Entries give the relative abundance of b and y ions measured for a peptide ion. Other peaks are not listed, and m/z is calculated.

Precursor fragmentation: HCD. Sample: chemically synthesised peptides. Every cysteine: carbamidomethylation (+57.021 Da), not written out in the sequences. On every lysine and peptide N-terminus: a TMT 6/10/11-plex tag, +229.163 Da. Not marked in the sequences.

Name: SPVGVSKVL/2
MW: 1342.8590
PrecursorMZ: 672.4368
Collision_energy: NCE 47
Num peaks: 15
231.170 22 y2
317.202 100 b1
414.255 5 b2
513.323 14 b3
514.339 2 y8^2+
557.355 3 b7^2+
570.345 31 b4
588.428 10 y3
669.413 12 b5
675.460 19 y4
756.445 7 b6
774.529 4 y5
831.550 12 y6
930.619 4 y7
1027.671 9 y8

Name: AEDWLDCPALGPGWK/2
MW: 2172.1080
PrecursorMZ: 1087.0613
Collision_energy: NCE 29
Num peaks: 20
301.207 5 b1
376.276 37 y1
430.250 11 b2
545.277 94 b3
562.355 7 y2
716.429 44 y4
731.356 16 b4
773.451 83 y5
844.440 27 b5
886.535 21 y6
959.467 100 b6
1054.625 56 y8
1119.498 38 b7
1214.655 83 y9
1287.588 24 b9
1329.682 21 y10
1400.672 41 b10
1442.766 5 y11
1457.693 20 b11
1628.846 45 y12

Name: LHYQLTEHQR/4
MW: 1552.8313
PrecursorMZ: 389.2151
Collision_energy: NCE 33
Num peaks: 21
175.119 43 y1
220.622 33 y3^2+
240.660 25 b2^2+
285.143 4 y4^2+
303.178 66 y2
322.192 12 b3^2+
335.667 9 y5^2+
343.254 100 b1
386.221 97 b4^2+
392.209 11 y6^2+
404.535 3 y9^3+
440.236 55 y3
442.763 14 b5^2+
480.313 95 b2
493.287 4 b6^2+
557.808 3 b7^2+
569.279 29 y4
643.377 25 b3
670.327 36 y5
771.435 8 b4
783.411 18 y6

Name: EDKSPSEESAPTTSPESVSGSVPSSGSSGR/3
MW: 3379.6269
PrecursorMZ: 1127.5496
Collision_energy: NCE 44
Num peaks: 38
175.119 25 y1
232.140 11 y2
319.172 9 y3
359.213 22 b1
406.204 7 y4
416.252 9 b3^2+
459.768 15 b4^2+
463.226 14 y5
474.240 77 b2
550.258 14 y6
551.811 18 b6^2+
616.332 49 b7^2+
637.290 11 y7
680.853 75 b8^2+
724.369 71 b9^2+
734.343 100 y8
759.888 24 b10^2+
808.414 4 b11^2+
831.498 28 b3
833.411 14 y9
858.938 3 b12^2+
918.530 28 b4
920.443 11 y10
977.465 33 y11
1015.582 2 b5
1064.497 58 y12
1102.615 6 b6
1163.565 15 y13
1202.592 4 b19^2+
1231.657 13 b7
1250.597 31 y14
1360.700 16 b8
1379.640 9 y15
1447.732 17 b9
1476.693 35 y16
1518.769 12 b10
1563.724 8 y17
1862.873 4 y20

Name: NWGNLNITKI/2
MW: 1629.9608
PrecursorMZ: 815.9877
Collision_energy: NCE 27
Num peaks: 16
344.213 41 b1
489.360 26 y2
530.292 29 b2
587.314 10 b3
590.407 34 y3
701.357 13 b4
703.492 12 y4
750.440 100 b9^2+
814.441 20 b5
817.534 30 y5
928.484 16 b6
930.619 14 y6
1041.568 11 b7
1101.683 23 y8
1142.616 13 b8
1287.762 22 y9

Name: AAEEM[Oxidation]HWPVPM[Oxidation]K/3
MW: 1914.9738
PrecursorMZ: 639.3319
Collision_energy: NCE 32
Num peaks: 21
301.207 2 b1
310.686 40 y3^2+
372.244 2 b2
376.276 13 y1
408.746 6 y5^2+
457.716 92 b6^2+
501.287 8 b3
501.786 14 y6^2+
523.311 3 y2
550.755 48 b7^2+
570.315 2 y7^2+
599.282 20 b8^2+
620.364 100 y3
630.330 22 b4
648.816 16 b9^2+
719.432 7 y4
777.365 55 b5
816.485 84 y5
914.424 39 b6
1002.564 5 y6
1100.503 6 b7

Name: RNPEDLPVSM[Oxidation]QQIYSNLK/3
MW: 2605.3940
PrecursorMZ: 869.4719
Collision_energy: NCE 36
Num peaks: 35
250.661 2 b2^2+
363.708 5 b4^2+
376.276 44 y1
386.271 7 b1
421.222 74 b5^2+
477.764 15 b6^2+
489.360 23 y2
500.314 8 b2
526.290 24 b7^2+
575.825 18 b8^2+
597.367 1 b3
603.403 26 y3
619.341 17 b9^2+
690.435 64 y4
692.858 7 b10^2+
726.410 6 b4
756.888 14 b11^2+
820.917 25 b12^2+
826.948 2 y12^2+
841.437 72 b5
853.498 100 y5
877.459 6 b13^2+
954.521 24 b6
958.991 2 b14^2+
966.582 40 y6
1002.507 1 b15^2+
1051.573 2 b7
1059.528 1 b16^2+
1094.641 15 y7
1150.642 13 b8
1222.699 6 y8
1237.674 7 b9
1384.709 2 b10
1456.767 2 y10
1512.768 1 b11

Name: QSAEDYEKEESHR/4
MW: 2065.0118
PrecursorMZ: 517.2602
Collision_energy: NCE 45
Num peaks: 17
156.593 2 y2^2+
175.119 53 y1
200.109 2 y3^2+
312.178 9 y2
358.229 72 b1
399.210 28 y3
445.261 100 b2
507.780 27 y6^2+
516.298 52 b3
528.253 17 y4
572.301 17 y7^2+
645.341 22 b4
653.833 13 y8^2+
657.295 13 y5
711.347 7 y9^2+
760.367 51 b5
775.868 2 y10^2+

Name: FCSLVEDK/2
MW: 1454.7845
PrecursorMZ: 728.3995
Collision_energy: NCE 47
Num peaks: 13
376.276 100 y1
377.239 69 b1
491.303 25 y2
537.269 61 b2
620.345 25 y3
624.301 84 b3
719.414 17 y4
737.385 41 b4
832.498 7 y5
836.454 14 b5
919.530 6 y6
965.496 5 b6
1080.523 6 b7

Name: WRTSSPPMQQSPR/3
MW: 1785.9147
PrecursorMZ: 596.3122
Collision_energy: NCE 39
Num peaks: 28
175.119 68 y1
272.172 28 y2
286.679 20 b2^2+
337.203 6 b3^2+
359.204 20 y3
380.719 10 b4^2+
416.250 10 b1
422.211 20 y7^2+
424.235 41 b5^2+
470.737 57 y8^2+
472.761 17 b6^2+
487.262 16 y4
521.288 35 b7^2+
586.808 54 b8^2+
615.321 31 y5
650.837 35 b9^2+
686.344 6 y12^2+
714.866 27 b10^2+
746.361 35 y6
758.382 22 b11^2+
806.909 16 b12^2+
843.414 100 y7
847.462 14 b5
940.467 53 y8
1027.499 8 y9
1114.531 6 y10
1172.608 6 b8
1215.579 6 y11

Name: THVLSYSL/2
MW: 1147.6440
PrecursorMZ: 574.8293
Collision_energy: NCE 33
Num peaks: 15
132.102 14 y1
219.134 58 y2
331.218 5 b1
340.718 61 b4^2+
382.197 8 y3
384.234 100 b5^2+
465.766 11 b6^2+
468.277 83 b2
509.282 33 b7^2+
567.345 88 b3
582.313 2 y5
680.429 55 b4
767.461 36 b5
930.525 8 b6
1017.557 3 b7

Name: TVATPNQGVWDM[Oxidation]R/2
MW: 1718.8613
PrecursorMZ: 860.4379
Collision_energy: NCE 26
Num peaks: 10
322.154 100 y2
331.218 29 b1
430.286 29 b2
501.323 43 b3
602.371 71 b4
1097.615 14 b9
1118.505 43 y9
1219.552 14 y10
1290.590 14 y11
1398.721 86 b11